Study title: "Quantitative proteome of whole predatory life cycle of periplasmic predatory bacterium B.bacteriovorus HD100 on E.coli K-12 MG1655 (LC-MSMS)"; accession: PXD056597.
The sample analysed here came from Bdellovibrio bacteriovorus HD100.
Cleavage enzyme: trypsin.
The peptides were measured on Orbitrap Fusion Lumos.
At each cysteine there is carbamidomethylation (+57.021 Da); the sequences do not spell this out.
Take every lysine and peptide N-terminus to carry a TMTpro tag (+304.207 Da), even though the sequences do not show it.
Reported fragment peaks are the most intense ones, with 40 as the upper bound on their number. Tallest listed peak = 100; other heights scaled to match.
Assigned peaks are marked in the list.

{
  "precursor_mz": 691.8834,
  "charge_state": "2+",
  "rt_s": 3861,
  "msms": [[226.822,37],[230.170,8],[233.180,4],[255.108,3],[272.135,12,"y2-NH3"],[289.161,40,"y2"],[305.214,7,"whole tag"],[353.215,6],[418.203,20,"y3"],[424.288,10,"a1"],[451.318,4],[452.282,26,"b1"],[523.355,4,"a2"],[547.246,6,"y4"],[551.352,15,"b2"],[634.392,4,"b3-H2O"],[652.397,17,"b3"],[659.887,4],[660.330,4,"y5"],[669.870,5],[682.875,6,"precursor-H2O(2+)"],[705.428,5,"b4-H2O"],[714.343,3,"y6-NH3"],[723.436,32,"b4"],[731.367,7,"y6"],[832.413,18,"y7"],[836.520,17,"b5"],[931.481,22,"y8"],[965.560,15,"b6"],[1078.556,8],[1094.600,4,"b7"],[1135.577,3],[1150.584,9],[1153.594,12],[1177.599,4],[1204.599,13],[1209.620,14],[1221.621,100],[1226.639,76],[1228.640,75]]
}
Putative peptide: FVTAIEENR
Est. probability: 99%
Mods: only the fixed ones
Theoretical neutral mass: 1381.7526 Da
Bond coverage: 7 of 8
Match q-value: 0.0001
Protein match: Hypthetical protein (Bd2100, Q6MLB4)
Species: Bdellovibrio bacteriovorus
Neutral mass: 1381.752 Da
Order not fixed by the main ion series: N8-R9